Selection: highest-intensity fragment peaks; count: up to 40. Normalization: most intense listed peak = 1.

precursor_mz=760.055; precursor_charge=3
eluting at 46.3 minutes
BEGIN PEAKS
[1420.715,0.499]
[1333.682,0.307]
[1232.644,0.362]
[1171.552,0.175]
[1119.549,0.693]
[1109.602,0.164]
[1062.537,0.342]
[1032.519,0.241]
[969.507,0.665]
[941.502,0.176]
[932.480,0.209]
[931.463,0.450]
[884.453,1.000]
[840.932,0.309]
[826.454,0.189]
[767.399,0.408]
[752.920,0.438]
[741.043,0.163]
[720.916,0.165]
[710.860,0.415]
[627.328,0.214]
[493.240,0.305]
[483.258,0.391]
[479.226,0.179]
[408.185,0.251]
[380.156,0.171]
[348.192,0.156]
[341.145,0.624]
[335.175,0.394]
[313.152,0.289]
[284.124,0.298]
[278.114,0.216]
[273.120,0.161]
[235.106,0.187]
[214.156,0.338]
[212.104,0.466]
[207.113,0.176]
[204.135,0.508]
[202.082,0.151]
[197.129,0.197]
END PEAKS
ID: GPGEGISFLSTLSTPRDEVMGK
ID confidence: very strong, 99%
Modified residues: none
Elemental formula: C98H160N26O34S
Theoretical neutral mass: 2277.1311 Da
Matched intensity: 74%
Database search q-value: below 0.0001
Residues whose order the peaks leave open: G5-I6, P15-V19, G21-K22
Identified fragments: y_2 204.135; SF-CO internal 207.113; b_3 212.104; SF internal 235.106; PGE internal 284.124; a_4 313.152; y_3 335.175; b_4 341.145; ISF internal 348.192; b_5-H2O 380.156; b_6-H2O 493.240; y_13(2+) 710.860; y_21(3+) 741.043; y_14(2+) 767.399; y_15(2+) 840.932; y_16(2+) 884.453; y_8 931.463; y_17-NH3(2+) 932.480; y_18(2+) 969.507; y_9 1032.519; y_20(2+) 1062.537; y_10 1119.549; y_11 1232.644; y_12 1333.682; y_13 1420.715

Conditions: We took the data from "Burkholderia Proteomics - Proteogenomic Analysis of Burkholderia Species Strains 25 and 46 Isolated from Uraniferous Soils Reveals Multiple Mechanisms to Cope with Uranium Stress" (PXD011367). The origin of the sample is Burkholderia sp. H5.7(2011). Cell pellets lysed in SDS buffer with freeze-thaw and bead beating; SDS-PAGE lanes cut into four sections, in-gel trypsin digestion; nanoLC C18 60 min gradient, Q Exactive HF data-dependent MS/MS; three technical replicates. Conditions of this sample: strain: SRS-46; genome: SAMN08567954; material: cells; treatment: untreated (no uranium); dose: 0 µM uranium; time: 1 day; medium: 4 M medium with 0.04% yeast extract. Proteins were proteolysed with trypsin.